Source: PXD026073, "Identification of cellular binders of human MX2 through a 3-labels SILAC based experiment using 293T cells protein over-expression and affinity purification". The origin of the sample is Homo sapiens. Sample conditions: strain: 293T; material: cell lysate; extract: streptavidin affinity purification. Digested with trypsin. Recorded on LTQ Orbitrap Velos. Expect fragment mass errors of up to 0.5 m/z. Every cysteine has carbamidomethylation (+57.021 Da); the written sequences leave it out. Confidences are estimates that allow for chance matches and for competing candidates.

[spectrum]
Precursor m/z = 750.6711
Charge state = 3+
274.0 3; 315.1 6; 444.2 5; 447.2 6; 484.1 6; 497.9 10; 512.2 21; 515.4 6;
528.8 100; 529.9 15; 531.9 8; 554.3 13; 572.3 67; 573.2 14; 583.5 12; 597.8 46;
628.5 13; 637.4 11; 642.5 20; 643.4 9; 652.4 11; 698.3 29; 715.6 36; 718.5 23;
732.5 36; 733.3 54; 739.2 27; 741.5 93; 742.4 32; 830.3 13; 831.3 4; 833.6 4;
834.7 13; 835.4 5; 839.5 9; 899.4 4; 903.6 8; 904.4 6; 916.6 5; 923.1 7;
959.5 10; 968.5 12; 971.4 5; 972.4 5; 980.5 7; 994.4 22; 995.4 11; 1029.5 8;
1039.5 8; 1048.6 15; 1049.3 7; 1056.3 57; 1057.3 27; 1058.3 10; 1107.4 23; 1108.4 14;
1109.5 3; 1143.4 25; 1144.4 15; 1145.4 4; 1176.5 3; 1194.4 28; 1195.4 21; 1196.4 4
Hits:
  K[Label:13C(6)15N(2)]AEDIENDALSPEEQEECK[Label:13C(6)15N(2)]	near certain, 99%
Molecular formula: C78[13C]12H144N20[15N]4O40S; Calculated monoisotopic mass: 2248.9976 Da; Precursor mass error: -2.7 ppm; Bond coverage: 7 of 18; From protein: E3 SUMO-protein ligase RanBP2 (RANBP2, P49792); Protein positions: 690-708; Precursor neutral mass: 2248.991 Da; Residues the ladder does not order: K1-A9, P12-E13, E14-Q15, C18-K19
Peak identities:
y2	315.1
y3	444.2
b9(2+)	497.9
y8(2+)	528.8
b10(2+)	554.3
y9(2+)	572.3
b11(2+)	597.8
y10(2+)	628.5
b12-H2O(2+)	637.4
y6	830.3
y6 13C	831.3
b15(2+)	839.5
b17-H2O(2+) or y7	959.5
b17(2+)	968.5
b9	994.4
b9 13C	995.4
b18-H2O(2+)	1039.5
b18(2+) or y18-H2O(2+)	1048.6
y8	1056.3
b10	1107.4
b10 13C	1108.4
y9	1143.4
y9 13C	1144.4
b11-H2O	1176.5
b11	1194.4
b11 13C	1195.4